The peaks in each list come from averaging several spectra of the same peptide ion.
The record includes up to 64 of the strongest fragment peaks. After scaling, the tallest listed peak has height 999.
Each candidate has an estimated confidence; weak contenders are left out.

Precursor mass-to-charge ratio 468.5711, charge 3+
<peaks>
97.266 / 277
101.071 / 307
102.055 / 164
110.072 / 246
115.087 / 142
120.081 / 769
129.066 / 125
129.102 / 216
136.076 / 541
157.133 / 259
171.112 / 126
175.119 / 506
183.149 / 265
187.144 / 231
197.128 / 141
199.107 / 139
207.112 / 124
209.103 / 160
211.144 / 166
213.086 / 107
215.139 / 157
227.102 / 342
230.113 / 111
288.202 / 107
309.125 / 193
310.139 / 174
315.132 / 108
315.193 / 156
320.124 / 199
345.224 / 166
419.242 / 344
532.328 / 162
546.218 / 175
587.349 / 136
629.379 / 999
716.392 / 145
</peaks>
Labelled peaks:
  101.071 imm(Q)
  102.055 imm(E)
  120.081 imm(F)
  175.119 y1
  288.202 y2
  315.193 y5++
  320.124 b3
  419.242 y3
  532.328 y4
  546.218 b5
  629.379 y5
Interpretation: FGDPETQPIMLR
Estimated confidence: secure
Share of listed intensity explained: 45%
Order not shown by the fragments: F1-D3, P4-E5, T6-Q7

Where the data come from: The sample was sourced from Escherichia coli. Method used for fragmentation: HCD.